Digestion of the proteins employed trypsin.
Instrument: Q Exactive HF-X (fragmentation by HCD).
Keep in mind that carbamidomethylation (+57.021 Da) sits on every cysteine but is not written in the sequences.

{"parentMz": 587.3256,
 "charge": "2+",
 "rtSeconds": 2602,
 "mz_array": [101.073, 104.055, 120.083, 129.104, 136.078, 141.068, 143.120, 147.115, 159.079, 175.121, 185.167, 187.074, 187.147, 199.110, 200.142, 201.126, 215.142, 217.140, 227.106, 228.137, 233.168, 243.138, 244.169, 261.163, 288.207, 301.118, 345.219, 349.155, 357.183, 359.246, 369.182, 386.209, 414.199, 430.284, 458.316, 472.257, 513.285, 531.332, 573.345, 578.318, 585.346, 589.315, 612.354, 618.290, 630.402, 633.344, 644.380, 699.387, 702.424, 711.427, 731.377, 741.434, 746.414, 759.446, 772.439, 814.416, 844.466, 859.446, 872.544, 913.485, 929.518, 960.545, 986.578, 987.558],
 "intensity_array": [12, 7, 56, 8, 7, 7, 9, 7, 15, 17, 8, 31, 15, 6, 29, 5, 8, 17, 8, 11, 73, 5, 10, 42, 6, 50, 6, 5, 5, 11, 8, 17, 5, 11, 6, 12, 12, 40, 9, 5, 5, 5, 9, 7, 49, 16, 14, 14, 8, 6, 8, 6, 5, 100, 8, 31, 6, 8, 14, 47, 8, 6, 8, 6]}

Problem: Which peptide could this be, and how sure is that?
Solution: FLVDNINNPK [99%]

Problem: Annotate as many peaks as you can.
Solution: 233.168 (a2); 120.083 (imm(F)); 913.485 (y8); 261.163 (b2); 814.416 (y7); 699.387 (y6); 472.257 (y4); 244.169 (y2); 129.104 (y1-18); 147.115 (y1); 578.318 (precursor-18^2); 585.346 (y5)
Likely interfering peptide: GENIEVTAAIR [z=2] - 175.121 (y1); 187.074 (b2); 288.207 (y2); 301.118 (b3); 359.246 (y3); 430.284 (y4); 531.332 (y5); 630.402 (y6); 759.446 (y7); 986.578 (y9)